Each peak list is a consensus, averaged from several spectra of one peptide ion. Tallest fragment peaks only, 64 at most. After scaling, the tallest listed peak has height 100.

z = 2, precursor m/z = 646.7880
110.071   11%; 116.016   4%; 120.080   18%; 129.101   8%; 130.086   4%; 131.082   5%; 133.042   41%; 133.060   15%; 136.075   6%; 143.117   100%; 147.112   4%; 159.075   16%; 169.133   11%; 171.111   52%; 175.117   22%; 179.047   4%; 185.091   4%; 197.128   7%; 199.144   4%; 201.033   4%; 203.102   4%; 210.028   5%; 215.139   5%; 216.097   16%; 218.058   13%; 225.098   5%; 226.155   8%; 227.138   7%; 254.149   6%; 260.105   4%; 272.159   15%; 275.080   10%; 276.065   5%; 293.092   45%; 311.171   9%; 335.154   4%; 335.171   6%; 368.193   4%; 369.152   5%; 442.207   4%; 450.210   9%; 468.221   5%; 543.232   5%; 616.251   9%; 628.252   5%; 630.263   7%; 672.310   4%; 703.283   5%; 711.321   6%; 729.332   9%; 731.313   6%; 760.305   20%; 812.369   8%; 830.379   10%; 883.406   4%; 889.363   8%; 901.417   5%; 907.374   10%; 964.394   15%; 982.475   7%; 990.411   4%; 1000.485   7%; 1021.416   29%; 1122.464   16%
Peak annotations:
y2: 133.060
y3: 293.092
y6: 616.251
y7: 703.283
y8: 760.305
y9: 907.374
y10: 964.394
y11: 1021.416
y12: 1122.464
b2: 171.111
b3: 272.159
b10: 901.417
b11: 1000.485
y3-H2O: 275.080
y9-H2O: 889.363
b3-H2O: 254.149
b4-H2O: 311.171
b5-H2O: 368.193
b10-H2O: 883.406
b10-H2O++: 442.207
b11-H2O: 982.475
a2: 143.117
internal-TG-CO: 131.082
internal-TG: 159.075
internal-LT-H2O: 197.128
internal-LT: 215.139
internal-TGG: 216.097
internal-C(cam)G: 218.058
internal-SH: 225.098
internal-VC(cam): 260.105
internal-GSHS: 369.152
Imm-H: 110.071
Imm-F: 120.080
Imm-C(cam): 133.042
Suggested sequence: GLTGGFGSHSVC(cam)GG
Conf.: 99%
Theoretical neutral mass: 1291.5615 Da | Cleavages seen: 10 of 13

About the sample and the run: The material is from Homo sapiens. Precursor fragmentation: HCD.